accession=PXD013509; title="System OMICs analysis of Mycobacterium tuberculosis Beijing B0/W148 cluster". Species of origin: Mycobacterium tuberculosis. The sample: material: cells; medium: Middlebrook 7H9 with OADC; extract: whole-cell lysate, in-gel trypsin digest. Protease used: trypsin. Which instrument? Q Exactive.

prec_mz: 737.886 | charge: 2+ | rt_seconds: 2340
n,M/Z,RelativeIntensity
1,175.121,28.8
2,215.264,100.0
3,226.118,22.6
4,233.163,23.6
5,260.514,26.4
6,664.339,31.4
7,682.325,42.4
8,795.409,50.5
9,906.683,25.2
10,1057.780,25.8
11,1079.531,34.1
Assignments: {"y1": 175.121, "y5": 682.325, "y6": 795.409, "y9": 1079.531, "int GPA": 226.118}
Best candidate: AVGPAGQVISYEQR
Match probability: 90%
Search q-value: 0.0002; Species: Mycobacterium tuberculosis; Observed mass: 1473.757 Da; Residues whose order the peaks leave open: A1-A5, G6-V8, S10-Q13